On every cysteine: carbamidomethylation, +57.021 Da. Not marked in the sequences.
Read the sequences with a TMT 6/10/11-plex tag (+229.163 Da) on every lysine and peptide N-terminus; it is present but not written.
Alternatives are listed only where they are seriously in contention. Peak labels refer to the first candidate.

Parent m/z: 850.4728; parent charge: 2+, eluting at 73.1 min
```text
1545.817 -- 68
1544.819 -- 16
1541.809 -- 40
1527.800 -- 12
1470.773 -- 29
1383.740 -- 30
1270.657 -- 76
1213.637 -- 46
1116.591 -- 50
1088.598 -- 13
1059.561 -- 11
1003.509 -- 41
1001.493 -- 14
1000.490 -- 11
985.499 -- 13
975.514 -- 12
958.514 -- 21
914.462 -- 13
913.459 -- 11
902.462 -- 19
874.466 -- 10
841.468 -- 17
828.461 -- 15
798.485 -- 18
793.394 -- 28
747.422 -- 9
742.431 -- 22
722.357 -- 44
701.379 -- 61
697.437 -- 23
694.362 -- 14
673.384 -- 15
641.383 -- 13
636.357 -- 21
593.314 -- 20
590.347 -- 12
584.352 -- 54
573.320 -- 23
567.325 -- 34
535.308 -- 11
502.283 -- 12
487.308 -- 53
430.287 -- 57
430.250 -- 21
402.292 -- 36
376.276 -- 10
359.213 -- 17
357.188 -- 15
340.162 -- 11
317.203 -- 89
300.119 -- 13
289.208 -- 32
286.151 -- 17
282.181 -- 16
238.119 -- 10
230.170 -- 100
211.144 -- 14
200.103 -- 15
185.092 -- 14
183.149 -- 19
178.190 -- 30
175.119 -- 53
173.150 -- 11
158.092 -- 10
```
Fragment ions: {"175.119": "y1", "697.437": "y6", "798.485": "y7", "958.514": "y8", "1059.561": "y9", "1270.657": "y12", "1383.740": "y13", "317.203": "b1", "430.287": "b2", "487.308": "b3", "641.383": "b5", "742.431": "b6", "902.462": "b7", "1003.509": "b8", "1116.591": "b9", "1213.637": "b10", "158.092": "y1-NH3", "286.151": "y2-NH3", "357.188": "y3-NH3", "567.325": "y5-NH3", "985.499": "b8-H2O", "289.208": "a1", "402.292": "a2", "874.466": "a7", "975.514": "a8", "1088.598": "a9", "841.468": "precursor-H2O^2+", "183.149": "internal LP-CO", "200.103": "internal AQ", "211.144": "internal LP", "282.181": "internal PLA", "230.170": "intact tag"}
Candidate peptides:
1. SLGPGTCTLPLAQR (prob. 0.99)
Chemical formula: C70[13C]4H127N20[15N]O22S; Error: +1.2 ppm; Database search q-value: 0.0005; Residues the ladder does not order: P4-G5, L11-Q13

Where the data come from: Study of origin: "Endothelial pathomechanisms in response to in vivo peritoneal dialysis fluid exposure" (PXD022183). Taxonomy: Homo sapiens. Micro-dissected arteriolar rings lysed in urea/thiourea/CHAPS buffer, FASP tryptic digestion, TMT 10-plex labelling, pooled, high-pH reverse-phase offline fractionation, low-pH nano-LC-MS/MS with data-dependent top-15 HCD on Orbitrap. The protein sample was treated with trypsin for digestion. The instrument was Q Exactive, and the fragmentation method was HCD.